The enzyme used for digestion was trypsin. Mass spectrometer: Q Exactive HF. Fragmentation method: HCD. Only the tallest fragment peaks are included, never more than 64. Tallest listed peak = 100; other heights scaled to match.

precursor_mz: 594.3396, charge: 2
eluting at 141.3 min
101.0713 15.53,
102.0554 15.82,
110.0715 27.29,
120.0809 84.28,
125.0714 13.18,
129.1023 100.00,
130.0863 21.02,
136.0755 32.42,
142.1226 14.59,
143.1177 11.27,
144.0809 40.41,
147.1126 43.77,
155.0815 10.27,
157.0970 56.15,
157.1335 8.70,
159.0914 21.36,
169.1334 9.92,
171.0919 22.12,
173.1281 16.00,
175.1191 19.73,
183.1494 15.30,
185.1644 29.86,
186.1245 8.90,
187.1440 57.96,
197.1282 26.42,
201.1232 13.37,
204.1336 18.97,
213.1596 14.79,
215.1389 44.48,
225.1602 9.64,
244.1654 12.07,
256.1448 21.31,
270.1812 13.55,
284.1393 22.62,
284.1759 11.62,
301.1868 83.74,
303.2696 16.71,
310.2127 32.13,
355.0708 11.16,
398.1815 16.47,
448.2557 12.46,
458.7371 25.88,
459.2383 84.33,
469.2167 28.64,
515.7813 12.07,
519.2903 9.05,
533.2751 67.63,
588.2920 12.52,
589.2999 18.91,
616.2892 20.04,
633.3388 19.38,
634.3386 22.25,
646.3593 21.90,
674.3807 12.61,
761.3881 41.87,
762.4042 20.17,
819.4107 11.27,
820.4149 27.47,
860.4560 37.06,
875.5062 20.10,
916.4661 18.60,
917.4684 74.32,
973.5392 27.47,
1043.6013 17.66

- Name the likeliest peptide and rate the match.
  * LTLVDLPGMTK (secure)

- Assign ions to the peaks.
  y1-H2O at 129.1023 | y1-NH3 at 130.0863 | y1 at 147.1126 | a2 at 187.1440 | b2-H2O at 197.1282 | b2 at 215.1389 | b3-H2O at 310.2127 | y5 at 533.2751 | y6 at 646.3593 | y7 at 761.3881 | y8 at 860.4560 | y9 at 973.5392

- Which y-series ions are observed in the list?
  y1, y5, y6, y7, y8 and y9.

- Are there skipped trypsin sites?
  No.

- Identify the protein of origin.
  Dynamin-1 (DNM1, Q05193), residues 132 to 142 (shared; other genes: 1).